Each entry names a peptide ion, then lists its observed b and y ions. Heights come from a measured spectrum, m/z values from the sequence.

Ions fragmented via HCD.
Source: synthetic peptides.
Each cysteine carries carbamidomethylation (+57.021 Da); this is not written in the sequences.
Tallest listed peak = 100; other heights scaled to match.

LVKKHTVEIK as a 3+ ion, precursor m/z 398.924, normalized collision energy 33
935.5673 (14) <b8>
854.5094 (59) <y7>
726.4145 (78) <y6>
589.3555 (39) <y5>
541.3400 (28) <y9(2+)>
491.8058 (24) <y8(2+)>
488.3079 (23) <y4>
427.7584 (17) <y7(2+)>
389.2395 (11) <y3>
363.7109 (22) <y6(2+)>
260.1969 (75) <y2>
213.1598 (15) <b2>
147.1128 (100) <y1>

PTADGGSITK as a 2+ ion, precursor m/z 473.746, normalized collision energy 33
849.4312 (100) <y9>
748.3835 (93) <y8>
699.3308 (2) <b8>
677.3464 (51) <y7>
586.2467 (12) <b7>
562.3195 (64) <y6>
505.2980 (9) <y5>
448.2766 (11) <y4>
385.1718 (20) <b4>
361.2445 (16) <y3>
270.1448 (6) <b3>
248.1605 (58) <y2>
199.1077 (45) <b2>
147.1128 (27) <y1>

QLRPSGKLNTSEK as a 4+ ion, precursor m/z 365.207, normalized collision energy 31
963.5106 (6) <y9>
876.4785 (6) <y8>
819.4570 (16) <y7>
691.3621 (88) <y6>
639.3573 (66) <b6>
578.2780 (88) <y5>
530.7853 (28) <y10(2+)>
482.2589 (62) <y9(2+)>
464.2351 (62) <y4>
443.9210 (34) <y12(3+)>
438.7429 (28) <y8(2+)>
437.9054 (16) <b12(3+)>
410.2322 (31) <y7(2+)>
406.2263 (38) <y11(3+)>
363.1874 (97) <y3>
354.1926 (25) <y10(3+)>
276.1554 (34) <y2>
232.6212 (9) <y4(2+)>
147.1128 (100) <y1>

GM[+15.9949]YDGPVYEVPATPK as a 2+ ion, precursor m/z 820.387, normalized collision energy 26
1435.7103 (22) <y13>
1396.6089 (6) <b13>
1295.5613 (1) <b12>
1272.6471 (30) <y12>
1157.6201 (48) <y11>
1127.4714 (17) <b10>
1100.5986 (44) <y10>
1028.4030 (5) <b9>
1003.5459 (5) <y9>
904.4775 (54) <y8>
899.3604 (6) <b8>
791.8765 (1) <y14(2+)>
741.4141 (27) <y7>
736.2971 (12) <b7>
637.2286 (2) <b6>
612.3715 (22) <y6>
579.3137 (6) <y11(2+)>
550.8030 (11) <y10(2+)>
540.1759 (9) <b5>
513.3031 (100) <y5>
483.1544 (14) <b4>
416.2504 (2) <y4>
368.1275 (10) <b3>
345.2133 (8) <y3>
244.1656 (34) <y2>
205.0641 (53) <b2>
147.1128 (2) <y1>

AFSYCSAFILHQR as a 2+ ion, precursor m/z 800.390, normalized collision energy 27
1425.6620 (5) <b12>
1381.6681 (40) <y11>
1297.6034 (10) <b11>
1294.6361 (25) <y10>
1160.5444 (5) <b10>
1131.5728 (88) <y9>
1047.4604 (9) <b9>
971.5421 (95) <y8>
934.3763 (8) <b8>
884.5101 (44) <y7>
813.4730 (59) <y6>
787.3079 (7) <b7>
764.8719 (23) <y12(2+)>
716.2708 (4) <b6>
691.3377 (100) <y11(2+)>
666.4045 (44) <y5>
647.8217 (49) <y10(2+)>
629.2388 (7) <b5>
566.2900 (29) <y9(2+)>
553.3205 (71) <y4>
469.2082 (4) <b4>
440.2365 (63) <y3>
306.1448 (35) <b3>
303.1775 (34) <y2>
219.1128 (34) <b2>
175.1190 (16) <y1>

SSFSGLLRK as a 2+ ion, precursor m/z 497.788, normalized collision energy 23
907.5359 (2) <y8>
848.4625 (10) <b8>
820.5040 (27) <y7>
673.4355 (100) <y6>
586.4035 (39) <y5>
579.2773 (3) <b6>
529.3820 (7) <y4>
466.1932 (2) <b5>
454.2716 (25) <y8(2+)>
424.7349 (2) <b8(2+)>
416.2980 (10) <y3>
410.7556 (71) <y7(2+)>
409.1718 (10) <b4>
337.2214 (11) <y6(2+)>
322.1397 (7) <b3>
303.2139 (5) <y2>
175.0713 (13) <b2>
147.1128 (10) <y1>

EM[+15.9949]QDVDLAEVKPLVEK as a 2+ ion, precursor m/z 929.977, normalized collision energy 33
1582.8687 (3) <y14>
1454.8101 (7) <y13>
1339.7832 (8) <y12>
1240.7147 (28) <y11>
1146.4983 (1) <b10>
1125.6877 (16) <y10>
1047.4299 (2) <b9>
1012.6037 (29) <y9>
941.5666 (19) <y8>
918.3873 (3) <b8>
847.3502 (3) <b7>
812.5240 (16) <y7>
791.9380 (4) <y14(2+)>
734.2662 (4) <b6>
727.9087 (2) <y13(2+)>
713.4556 (32) <y6>
670.3952 (2) <y12(2+)>
620.8610 (2) <y11(2+)>
619.2392 (6) <b5>
585.3607 (100) <y5>
563.3475 (2) <y10(2+)>
520.1708 (11) <b4>
506.8055 (1) <y9(2+)>
488.3079 (4) <y4>
405.1439 (6) <b3>
375.2238 (15) <y3>
277.0853 (22) <b2>
276.1554 (18) <y2>
147.1128 (10) <y1>

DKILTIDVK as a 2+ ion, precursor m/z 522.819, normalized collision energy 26
898.5244 (4) <b8>
801.5081 (95) <y7>
799.4560 (46) <b7>
688.4240 (100) <y6>
684.4291 (7) <b6>
575.3399 (34) <y5>
571.3450 (4) <b5>
474.2922 (7) <y4>
470.2973 (17) <b4>
465.3051 (25) <y8(2+)>
361.2082 (8) <y3>
357.2133 (41) <b3>
246.1812 (79) <y2>
244.1292 (52) <b2>
147.1128 (13) <y1>

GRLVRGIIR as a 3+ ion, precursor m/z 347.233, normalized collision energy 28
458.3085 (61) <y4>
433.2902 (29) <b8(2+)>
426.2823 (22) <b4>
413.7847 (100) <y7(2+)>
401.2871 (9) <y3>
376.7481 (31) <b7(2+)>
357.2427 (31) <y6(2+)>
327.2139 (26) <b3>
320.2061 (8) <b6(2+)>
307.7085 (9) <y5(2+)>
291.6954 (22) <b5(2+)>
288.2030 (30) <y2>
229.6579 (1) <y4(2+)>
214.1299 (12) <b2>
201.1472 (2) <y3(2+)>
175.1190 (35) <y1>

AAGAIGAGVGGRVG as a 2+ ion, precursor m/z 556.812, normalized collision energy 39
970.5428 (8) <y12>
913.5214 (2) <y11>
842.4843 (25) <y10>
729.4002 (100) <y9>
672.3787 (18) <y8>
668.3726 (2) <b9>
601.3416 (32) <y7>
544.3202 (7) <y6>
445.2518 (23) <y5>
441.2456 (1) <b6>
388.2303 (4) <y4>
384.2242 (2) <b5>
331.2088 (2) <y3>
271.1401 (47) <b4>
200.1030 (77) <b3>
175.1077 (1) <y2>
143.0815 (16) <b2>

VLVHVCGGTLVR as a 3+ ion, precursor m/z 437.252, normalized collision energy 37
998.5200 (10) <y9>
861.4611 (78) <y8>
762.3927 (100) <y7>
602.3621 (24) <y6>
548.3555 (2) <b5>
545.3406 (6) <y5>
499.7636 (29) <y9(2+)>
488.3191 (10) <y4>
449.2871 (6) <b4>
387.2714 (10) <y3>
274.1874 (10) <y2>
213.1598 (10) <b2>
175.1190 (33) <y1>